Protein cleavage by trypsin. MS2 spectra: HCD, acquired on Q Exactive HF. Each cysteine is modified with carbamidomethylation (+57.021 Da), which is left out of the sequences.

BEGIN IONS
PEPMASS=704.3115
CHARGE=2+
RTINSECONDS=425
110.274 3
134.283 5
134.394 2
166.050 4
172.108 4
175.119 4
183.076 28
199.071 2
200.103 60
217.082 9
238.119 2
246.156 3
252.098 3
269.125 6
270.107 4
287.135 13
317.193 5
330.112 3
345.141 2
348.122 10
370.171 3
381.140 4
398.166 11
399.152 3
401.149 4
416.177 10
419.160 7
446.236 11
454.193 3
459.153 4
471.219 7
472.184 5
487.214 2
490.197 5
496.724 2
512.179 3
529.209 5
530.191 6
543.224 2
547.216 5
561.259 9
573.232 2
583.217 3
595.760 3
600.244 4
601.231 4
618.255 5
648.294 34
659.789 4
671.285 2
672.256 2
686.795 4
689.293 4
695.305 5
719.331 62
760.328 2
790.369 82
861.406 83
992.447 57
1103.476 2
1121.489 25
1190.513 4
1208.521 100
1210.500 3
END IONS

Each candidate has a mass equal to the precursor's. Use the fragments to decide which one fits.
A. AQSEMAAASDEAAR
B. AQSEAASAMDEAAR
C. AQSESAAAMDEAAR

A; AQSEMAAASDEAAR. Totals of matched b and y ions: 20 for A, 13 for B and 12 for C.

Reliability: very strong
Peak labels: a2 (172.11), y1 (175.12), b2-NH3 (183.08), SE-H2O internal (199.07), b2 (200.10), SE internal (217.08), y2 (246.16), b3-H2O (269.13), b3-NH3 (270.11), b3 (287.14), y3 (317.19), SEM-H2O internal (330.11), QSE internal (345.14), SEM internal (348.12), b4-H2O (398.17), b4-NH3 (399.15), b4 (416.18), SEMA internal (419.16), y4 (446.24), y10 2+ (496.72), b5-H2O (529.21), b5-NH3 (530.19), b5 (547.22), y5 (561.26), y12-H2O 2+ (595.76), b6-H2O (600.24), b6-NH3 (601.23), b6 (618.26), y6 (648.29), y13-H2O 2+ (659.79), b7-H2O (671.29), b7 (689.29), precursor-H2O 2+ (695.31), y7 (719.33), b8 (760.33), y8 (790.37), y9 (861.41), y10 (992.45), y11-H2O (1103.48), y11 (1121.49), y12-H2O (1190.51), y12 (1208.52)